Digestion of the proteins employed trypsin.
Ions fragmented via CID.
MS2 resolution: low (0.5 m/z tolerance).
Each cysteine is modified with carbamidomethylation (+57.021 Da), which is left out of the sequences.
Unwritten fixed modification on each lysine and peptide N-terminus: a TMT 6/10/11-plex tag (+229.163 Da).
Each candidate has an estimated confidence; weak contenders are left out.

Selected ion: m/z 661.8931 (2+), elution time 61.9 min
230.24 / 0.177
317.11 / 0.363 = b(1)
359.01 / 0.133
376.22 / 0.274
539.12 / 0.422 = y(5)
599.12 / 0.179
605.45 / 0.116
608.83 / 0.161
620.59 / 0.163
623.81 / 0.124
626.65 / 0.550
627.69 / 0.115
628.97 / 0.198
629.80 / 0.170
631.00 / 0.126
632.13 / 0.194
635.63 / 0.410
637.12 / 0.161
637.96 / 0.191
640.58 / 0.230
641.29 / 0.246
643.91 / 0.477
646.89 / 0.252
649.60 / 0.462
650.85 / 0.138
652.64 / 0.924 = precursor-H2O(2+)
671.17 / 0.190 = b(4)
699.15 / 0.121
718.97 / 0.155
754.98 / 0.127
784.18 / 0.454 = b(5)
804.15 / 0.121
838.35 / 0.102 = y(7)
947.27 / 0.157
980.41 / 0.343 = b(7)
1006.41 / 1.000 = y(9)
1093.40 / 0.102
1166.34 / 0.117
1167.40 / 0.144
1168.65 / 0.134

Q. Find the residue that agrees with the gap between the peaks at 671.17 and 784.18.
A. Gap of 113.01 observed, consistent with residue mass 113.08 for leucine or isoleucine (L/I).

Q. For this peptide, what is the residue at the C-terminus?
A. Arginine, written R.

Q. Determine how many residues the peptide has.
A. It contains 10 residues.

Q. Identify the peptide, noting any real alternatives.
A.
1. SPAWIPVPAR (prob. 95%)

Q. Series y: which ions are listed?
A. y5, y7 and y9.

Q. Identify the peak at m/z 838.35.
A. For m/z 838.35, the assignment is y(7): the last 7 residues (WIPVPAR), charge 1+.

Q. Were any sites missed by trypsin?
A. Missed sites: 0.

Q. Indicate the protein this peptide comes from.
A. SH3 and multiple ankyrin repeat domains protein 3 (Shank3, Q4ACU6), residues 1166 to 1175.